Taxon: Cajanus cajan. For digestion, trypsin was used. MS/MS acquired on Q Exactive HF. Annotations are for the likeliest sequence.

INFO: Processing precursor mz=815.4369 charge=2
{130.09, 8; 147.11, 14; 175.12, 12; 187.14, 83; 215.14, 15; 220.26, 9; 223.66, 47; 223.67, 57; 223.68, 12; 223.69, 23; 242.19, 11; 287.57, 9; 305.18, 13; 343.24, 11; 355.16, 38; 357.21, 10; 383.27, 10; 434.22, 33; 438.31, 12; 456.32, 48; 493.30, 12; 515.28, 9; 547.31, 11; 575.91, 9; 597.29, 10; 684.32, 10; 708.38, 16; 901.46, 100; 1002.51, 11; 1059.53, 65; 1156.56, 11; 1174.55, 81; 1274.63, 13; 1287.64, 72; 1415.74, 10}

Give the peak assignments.
- y8, 901.46
- a2, 187.14
- y11, 1174.55
- y12, 1287.64
- y10, 1059.53
- b4, 456.32
- internal-PEQ, 355.16
- y4, 434.22
- y13 2+, 708.38
- b2, 215.14
- y1, 147.11
- y3, 305.18
- b4-H2O, 438.31
- y5, 547.31
- internal-LK, 242.19
- y11-H2O, 1156.56
- y9, 1002.51
- b3, 343.24
- internal-PEQIES, 684.32
- y13, 1415.74
- internal-KID, 357.21
- internal-PEQIE, 597.29
- y1-NH3, 130.09

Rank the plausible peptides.
TLKIDGTPEQIESAK
How sure: 99%

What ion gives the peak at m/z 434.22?
What appears at m/z 434.22 is y4, namely the last 4 residues (ESAK), charge 1+.